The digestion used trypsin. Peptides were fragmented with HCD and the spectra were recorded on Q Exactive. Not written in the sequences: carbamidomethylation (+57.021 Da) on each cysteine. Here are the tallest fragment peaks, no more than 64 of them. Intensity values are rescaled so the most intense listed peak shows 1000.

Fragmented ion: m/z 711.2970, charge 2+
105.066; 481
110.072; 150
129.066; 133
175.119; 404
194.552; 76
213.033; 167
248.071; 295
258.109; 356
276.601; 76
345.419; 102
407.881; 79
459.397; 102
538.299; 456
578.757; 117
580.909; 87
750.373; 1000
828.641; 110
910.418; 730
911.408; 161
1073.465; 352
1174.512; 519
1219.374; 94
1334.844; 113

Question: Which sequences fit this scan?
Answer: SCTYCPDYTVR
Confidence in the match: almost certain

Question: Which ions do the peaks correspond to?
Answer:
* 175.119 = y1
* 248.071 = b2
* 538.299 = y4
* 578.757 = y9-H2O++
* 750.373 = y6
* 910.418 = y7
* 1073.465 = y8
* 1174.512 = y9

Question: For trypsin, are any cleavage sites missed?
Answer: Zero.

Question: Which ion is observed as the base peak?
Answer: Identity of m/z 750.373: y6 - the last 6 residues (PDYTVR), charge 1+.